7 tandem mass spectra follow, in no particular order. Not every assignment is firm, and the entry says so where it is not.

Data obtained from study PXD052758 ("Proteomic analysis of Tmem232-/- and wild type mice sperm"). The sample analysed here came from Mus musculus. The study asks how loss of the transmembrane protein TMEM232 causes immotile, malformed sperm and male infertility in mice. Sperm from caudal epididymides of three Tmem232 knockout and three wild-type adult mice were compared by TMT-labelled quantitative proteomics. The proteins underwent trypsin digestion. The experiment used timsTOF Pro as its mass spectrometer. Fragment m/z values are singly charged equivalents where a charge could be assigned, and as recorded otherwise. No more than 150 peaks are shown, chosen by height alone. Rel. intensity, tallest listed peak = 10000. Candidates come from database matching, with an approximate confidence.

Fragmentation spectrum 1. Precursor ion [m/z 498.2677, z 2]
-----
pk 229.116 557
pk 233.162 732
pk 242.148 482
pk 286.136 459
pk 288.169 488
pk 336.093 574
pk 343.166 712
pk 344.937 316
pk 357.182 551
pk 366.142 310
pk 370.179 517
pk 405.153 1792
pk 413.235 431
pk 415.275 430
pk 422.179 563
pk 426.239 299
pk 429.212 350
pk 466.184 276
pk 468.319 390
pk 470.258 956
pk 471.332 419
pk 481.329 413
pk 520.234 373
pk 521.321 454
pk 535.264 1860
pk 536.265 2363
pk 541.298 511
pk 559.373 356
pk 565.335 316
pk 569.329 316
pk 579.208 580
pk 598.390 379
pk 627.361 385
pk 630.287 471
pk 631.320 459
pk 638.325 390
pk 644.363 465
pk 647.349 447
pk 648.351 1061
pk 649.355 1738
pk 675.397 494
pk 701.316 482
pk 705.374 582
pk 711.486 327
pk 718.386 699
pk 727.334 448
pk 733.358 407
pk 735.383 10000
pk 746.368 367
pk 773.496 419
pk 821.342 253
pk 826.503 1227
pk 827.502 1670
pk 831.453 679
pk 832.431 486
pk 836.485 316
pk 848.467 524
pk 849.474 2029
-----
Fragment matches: y3 +C(+57.02)SR 422.18, y4 +L 535.26, y5 +I 648.35, y6 +S 735.38, y7 +L 848.47, y3-NH3 405.15, y5-NH3 631.32, a2 233.16
Rank 1: FLSILC(+57.02)SR (90%)
Share of listed intensity explained: 37%; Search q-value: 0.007; Measured neutral mass: 994.521 Da

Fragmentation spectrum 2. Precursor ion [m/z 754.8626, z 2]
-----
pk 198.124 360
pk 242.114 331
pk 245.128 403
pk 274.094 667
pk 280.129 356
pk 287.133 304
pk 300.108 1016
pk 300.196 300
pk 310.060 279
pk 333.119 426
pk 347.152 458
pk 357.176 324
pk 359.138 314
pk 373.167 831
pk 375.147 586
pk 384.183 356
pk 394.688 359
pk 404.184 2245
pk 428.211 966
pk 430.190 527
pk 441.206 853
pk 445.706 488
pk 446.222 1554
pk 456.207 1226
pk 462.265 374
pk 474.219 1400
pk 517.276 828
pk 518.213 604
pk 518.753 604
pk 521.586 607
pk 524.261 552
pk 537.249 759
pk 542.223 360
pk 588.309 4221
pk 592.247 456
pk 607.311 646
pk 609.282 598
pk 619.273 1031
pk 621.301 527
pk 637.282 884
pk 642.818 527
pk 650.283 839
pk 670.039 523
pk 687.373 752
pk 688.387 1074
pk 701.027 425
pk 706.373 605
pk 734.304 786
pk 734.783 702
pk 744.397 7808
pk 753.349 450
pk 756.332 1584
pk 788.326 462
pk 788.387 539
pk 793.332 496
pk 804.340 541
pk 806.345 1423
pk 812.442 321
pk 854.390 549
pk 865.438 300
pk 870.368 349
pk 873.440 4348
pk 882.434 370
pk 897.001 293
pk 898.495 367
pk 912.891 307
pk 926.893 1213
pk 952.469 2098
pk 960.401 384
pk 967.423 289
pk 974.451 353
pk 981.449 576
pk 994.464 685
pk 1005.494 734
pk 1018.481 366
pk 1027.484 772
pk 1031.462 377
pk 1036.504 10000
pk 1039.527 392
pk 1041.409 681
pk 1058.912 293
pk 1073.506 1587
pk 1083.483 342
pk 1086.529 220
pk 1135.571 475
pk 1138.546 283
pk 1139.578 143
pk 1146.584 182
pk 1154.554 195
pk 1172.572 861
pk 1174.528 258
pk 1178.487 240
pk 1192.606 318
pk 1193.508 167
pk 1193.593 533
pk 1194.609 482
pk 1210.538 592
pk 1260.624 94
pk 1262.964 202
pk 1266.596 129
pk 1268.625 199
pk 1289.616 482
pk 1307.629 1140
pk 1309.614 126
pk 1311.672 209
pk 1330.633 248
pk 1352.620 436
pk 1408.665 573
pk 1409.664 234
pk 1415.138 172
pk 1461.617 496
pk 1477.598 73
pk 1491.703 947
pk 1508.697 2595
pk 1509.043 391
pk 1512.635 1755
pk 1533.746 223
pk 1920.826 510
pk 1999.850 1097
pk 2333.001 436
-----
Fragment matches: none
Rank 1: not identified
Measured neutral mass: 1507.711 Da

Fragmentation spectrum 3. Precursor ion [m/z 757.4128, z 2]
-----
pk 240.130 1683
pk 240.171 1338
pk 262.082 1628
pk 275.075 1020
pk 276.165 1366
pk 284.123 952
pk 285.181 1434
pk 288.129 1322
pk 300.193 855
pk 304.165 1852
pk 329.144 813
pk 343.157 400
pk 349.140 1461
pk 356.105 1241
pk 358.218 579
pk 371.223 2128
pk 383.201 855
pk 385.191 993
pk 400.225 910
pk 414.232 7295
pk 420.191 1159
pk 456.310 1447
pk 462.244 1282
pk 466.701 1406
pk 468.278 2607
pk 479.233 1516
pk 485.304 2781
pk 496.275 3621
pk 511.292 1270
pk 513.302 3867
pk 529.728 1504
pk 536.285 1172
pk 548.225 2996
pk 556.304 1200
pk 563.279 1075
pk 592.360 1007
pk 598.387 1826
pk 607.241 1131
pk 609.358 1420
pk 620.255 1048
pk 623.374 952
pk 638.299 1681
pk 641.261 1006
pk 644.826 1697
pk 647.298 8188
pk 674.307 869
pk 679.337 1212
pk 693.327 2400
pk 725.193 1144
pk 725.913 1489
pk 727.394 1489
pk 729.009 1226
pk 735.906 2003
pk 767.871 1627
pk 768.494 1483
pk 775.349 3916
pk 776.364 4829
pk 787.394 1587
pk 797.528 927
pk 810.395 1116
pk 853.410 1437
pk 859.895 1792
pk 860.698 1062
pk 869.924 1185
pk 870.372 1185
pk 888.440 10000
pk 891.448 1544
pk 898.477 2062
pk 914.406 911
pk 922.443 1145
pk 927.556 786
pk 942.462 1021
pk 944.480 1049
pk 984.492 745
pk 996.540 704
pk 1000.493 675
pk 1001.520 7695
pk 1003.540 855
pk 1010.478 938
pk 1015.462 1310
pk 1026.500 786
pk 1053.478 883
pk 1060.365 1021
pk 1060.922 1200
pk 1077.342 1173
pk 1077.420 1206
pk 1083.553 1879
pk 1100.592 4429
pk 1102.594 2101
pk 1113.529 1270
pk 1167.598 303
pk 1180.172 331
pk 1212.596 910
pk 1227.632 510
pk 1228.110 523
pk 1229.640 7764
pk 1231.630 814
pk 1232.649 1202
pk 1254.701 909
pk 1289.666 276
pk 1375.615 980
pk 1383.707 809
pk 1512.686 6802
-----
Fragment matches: none
Rank 1: no peptide assigned
Measured neutral mass: 1512.811 Da

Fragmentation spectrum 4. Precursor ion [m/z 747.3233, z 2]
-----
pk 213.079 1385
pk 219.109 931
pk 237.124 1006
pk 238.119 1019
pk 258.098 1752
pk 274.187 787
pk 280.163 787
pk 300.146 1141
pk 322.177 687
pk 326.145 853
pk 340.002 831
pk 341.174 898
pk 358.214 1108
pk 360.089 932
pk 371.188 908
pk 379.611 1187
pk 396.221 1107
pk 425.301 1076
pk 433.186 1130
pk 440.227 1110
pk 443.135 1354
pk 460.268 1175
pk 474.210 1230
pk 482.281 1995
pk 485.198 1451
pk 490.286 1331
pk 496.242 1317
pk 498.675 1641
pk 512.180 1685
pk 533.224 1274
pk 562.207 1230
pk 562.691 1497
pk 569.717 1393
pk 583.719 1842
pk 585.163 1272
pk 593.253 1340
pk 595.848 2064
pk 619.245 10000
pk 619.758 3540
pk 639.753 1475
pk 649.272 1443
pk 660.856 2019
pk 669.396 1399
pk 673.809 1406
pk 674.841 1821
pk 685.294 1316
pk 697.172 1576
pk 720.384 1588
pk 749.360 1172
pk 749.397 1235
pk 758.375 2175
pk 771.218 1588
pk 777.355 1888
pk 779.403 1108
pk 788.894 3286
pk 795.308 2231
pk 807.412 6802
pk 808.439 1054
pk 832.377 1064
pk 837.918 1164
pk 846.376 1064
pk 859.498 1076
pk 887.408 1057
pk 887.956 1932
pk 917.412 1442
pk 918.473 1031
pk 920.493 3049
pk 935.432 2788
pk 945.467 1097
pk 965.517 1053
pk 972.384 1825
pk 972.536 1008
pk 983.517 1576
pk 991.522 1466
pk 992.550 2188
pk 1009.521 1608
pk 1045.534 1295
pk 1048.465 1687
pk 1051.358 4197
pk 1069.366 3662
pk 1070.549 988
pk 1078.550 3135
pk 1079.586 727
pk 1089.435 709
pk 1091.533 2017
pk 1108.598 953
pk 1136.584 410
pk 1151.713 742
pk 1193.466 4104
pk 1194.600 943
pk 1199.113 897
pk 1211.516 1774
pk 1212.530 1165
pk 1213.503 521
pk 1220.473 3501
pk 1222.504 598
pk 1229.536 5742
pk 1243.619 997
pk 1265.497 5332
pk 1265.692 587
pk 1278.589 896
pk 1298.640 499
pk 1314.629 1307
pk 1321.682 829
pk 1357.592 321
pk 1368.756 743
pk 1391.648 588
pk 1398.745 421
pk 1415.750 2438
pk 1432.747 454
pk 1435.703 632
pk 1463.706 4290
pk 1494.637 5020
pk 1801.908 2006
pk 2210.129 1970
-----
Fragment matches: none
Rank 1: unknown
Measured neutral mass: 1492.632 Da

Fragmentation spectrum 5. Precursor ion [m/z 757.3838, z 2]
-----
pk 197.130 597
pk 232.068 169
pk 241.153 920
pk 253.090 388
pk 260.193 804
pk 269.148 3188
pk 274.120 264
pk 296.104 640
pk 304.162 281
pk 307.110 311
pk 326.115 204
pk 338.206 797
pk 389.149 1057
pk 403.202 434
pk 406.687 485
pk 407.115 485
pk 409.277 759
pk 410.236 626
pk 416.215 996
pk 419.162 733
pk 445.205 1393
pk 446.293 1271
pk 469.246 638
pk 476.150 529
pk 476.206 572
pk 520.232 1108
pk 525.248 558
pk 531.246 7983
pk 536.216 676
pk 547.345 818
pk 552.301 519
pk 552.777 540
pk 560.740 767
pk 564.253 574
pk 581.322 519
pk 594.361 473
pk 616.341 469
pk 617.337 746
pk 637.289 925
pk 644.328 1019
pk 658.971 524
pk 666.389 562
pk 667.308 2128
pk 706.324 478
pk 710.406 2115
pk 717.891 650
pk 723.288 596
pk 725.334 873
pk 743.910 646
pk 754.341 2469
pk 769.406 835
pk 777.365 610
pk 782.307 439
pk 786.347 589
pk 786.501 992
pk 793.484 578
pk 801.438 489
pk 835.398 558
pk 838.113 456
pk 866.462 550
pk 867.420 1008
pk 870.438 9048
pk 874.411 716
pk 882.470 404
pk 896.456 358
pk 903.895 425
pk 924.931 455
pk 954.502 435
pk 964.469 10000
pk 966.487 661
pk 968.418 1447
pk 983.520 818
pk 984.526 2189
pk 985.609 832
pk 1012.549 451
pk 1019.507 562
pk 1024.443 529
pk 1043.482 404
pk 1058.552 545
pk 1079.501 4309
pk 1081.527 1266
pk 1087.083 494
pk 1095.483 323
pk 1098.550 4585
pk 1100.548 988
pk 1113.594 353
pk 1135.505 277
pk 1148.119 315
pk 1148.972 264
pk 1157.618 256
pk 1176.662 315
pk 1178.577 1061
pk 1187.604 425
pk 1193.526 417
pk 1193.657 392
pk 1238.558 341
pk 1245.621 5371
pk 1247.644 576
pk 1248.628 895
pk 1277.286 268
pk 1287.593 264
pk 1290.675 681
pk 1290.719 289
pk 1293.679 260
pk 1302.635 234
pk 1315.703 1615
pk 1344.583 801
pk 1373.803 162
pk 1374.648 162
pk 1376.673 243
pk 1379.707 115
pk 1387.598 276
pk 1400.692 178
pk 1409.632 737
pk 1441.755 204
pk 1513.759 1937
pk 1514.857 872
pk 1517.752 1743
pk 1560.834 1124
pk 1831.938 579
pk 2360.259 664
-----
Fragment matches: none
Rank 1: no peptide assigned
Measured neutral mass: 1512.753 Da

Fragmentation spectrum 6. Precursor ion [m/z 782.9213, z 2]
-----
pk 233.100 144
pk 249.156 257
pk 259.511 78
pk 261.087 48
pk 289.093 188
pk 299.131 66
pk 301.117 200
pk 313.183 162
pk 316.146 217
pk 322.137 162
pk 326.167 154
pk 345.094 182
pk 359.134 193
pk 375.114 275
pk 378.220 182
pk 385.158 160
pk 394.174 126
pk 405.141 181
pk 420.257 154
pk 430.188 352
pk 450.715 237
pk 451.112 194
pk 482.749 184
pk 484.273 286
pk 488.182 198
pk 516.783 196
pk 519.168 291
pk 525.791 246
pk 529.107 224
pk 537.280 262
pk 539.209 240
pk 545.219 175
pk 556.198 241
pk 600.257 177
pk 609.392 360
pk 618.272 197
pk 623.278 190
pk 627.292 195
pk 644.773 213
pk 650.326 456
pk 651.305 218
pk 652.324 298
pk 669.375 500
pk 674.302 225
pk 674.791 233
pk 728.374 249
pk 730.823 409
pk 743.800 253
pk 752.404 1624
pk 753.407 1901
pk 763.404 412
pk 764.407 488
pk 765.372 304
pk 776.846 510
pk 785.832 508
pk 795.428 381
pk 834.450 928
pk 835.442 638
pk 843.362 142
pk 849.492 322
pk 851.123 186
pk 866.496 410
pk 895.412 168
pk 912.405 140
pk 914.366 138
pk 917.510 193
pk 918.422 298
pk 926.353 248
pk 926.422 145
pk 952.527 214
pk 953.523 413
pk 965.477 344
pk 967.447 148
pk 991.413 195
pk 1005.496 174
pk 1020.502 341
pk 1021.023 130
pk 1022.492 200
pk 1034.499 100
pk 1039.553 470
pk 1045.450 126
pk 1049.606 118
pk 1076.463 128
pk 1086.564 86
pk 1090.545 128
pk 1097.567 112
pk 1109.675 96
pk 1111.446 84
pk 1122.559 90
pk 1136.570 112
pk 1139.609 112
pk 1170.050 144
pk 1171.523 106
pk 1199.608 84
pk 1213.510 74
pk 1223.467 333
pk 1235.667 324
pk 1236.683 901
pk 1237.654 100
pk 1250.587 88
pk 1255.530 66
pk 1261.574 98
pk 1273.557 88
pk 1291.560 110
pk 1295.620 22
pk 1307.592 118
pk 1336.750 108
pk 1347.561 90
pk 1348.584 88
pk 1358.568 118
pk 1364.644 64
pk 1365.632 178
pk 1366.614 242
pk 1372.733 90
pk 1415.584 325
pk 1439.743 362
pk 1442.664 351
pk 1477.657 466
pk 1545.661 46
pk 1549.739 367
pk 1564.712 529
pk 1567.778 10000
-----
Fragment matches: y6 752.40, y8 +SI 952.53, y9 +S 1039.55, y11 +PV 1235.67, b8-H2O 795.43, b13-H2O 1372.73
Rank 1: EVTPVSSIPIETHR (45%)
Measured neutral mass: 1563.828 Da

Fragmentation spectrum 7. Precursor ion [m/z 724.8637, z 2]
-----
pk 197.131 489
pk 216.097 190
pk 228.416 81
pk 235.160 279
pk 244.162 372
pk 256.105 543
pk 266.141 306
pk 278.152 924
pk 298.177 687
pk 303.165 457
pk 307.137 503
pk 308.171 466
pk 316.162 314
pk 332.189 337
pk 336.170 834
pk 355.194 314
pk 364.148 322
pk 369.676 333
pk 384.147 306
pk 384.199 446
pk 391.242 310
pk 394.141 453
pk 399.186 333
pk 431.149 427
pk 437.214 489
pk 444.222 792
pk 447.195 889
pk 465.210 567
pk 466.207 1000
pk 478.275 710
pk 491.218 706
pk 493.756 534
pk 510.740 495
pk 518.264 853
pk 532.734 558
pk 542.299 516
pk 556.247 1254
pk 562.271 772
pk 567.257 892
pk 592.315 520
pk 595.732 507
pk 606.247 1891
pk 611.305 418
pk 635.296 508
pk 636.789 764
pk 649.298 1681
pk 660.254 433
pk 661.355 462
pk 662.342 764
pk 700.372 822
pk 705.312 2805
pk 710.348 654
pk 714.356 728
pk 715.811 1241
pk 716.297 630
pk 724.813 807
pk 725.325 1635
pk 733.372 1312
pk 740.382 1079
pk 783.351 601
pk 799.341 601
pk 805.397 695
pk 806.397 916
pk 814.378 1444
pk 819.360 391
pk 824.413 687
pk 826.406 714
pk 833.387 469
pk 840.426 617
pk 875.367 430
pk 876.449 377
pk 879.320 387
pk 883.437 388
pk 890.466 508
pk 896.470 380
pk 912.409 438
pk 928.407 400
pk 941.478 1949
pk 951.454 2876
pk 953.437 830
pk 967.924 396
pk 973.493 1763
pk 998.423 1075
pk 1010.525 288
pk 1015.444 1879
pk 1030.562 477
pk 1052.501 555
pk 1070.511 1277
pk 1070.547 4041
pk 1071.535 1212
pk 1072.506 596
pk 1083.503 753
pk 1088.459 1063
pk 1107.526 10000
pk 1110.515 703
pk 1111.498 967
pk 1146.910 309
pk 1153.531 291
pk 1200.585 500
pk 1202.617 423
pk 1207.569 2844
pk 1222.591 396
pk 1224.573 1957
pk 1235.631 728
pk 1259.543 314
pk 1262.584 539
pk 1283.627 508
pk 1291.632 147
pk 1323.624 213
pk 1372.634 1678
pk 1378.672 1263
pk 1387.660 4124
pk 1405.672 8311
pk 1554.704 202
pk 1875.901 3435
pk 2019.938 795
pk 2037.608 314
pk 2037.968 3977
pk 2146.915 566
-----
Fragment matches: y5 562.27, y6 +V 661.36, y7 +Y 824.41, y8 +E 953.44, y10 +PG 1107.53, y11-H2O 1202.62, b5-H2O 478.28
Rank 1: DLLPGEYVQMAGR (55%)
Measured neutral mass: 1447.713 Da